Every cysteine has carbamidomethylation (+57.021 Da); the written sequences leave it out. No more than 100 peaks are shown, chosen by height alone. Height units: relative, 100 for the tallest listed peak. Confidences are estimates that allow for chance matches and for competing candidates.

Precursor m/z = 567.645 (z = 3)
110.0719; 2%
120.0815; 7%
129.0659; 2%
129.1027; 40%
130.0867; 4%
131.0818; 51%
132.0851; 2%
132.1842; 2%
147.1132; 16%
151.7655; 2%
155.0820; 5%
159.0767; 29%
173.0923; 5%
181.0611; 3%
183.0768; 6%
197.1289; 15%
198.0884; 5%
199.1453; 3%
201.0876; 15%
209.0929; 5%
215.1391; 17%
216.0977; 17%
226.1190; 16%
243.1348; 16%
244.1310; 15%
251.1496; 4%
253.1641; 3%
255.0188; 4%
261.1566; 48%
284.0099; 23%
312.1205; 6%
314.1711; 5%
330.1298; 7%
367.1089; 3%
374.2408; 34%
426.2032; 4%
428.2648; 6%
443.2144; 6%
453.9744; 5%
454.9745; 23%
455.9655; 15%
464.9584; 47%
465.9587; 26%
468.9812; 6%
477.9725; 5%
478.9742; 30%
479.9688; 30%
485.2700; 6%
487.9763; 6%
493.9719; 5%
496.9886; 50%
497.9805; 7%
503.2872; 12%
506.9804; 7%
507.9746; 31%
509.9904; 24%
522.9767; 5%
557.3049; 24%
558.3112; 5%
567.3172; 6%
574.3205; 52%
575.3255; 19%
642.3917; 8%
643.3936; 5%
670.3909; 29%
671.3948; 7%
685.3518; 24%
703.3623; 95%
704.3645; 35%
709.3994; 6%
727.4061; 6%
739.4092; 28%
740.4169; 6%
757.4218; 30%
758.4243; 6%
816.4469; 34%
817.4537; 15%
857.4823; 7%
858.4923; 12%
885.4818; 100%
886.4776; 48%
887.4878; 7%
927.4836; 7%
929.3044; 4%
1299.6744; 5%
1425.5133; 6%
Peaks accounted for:
y1-H2O	129.1027
y1-NH3	130.0867
y2²⁺	131.0818
y1	147.1132
b2	159.0767
int EA-CO	173.0923
int EA-H2O	183.0768
int SQ-H2O	198.0884
int EA	201.0876
int EL-CO	215.1391
int SQ	216.0977
int EL	243.1348
y2-NH3	244.1310
y2	261.1566
int EAE-H2O	312.1205
int IEA	314.1711
int EAE	330.1298
y3	374.2408
b4	428.2648
int IEAE	443.2144
y4-H2O	485.2700
y4	503.2872
b5	557.3049
b5+i	558.3112
y5	574.3205
y5+i	575.3255
a6	642.3917
a6+i	643.3936
b6	670.3909
b6+i	671.3948
y6-H2O	685.3518
y6	703.3623
y6+i	704.3645
b7-H2O	739.4092
b7-H2O+i	740.4169
b7	757.4218
b7+i	758.4243
y7	816.4469
y7+i	817.4537
a8	857.4823
b8	885.4818
b8+i	886.4776
b8+2i	887.4878
y8-NH3	927.4836
Suggested sequence: SALRELSQIEAELNK (confidence 99%)
Modifications: none
Formula: C72H125N21O26
Bonds covered: 12 of 14
Protein: Nucleoporin NUP188 (NUP188, Q5SRE5)
Location: 24-38
Neutral mass: 1699.913 Da

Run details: This one is from Homo sapiens. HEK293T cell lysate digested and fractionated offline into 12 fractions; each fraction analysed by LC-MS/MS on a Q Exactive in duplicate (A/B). Experimental condition: strain: HEK293T; material: cells; method: Q Exactive, data-dependent MS/MS. Protease: trypsin. Method used for fragmentation: HCD.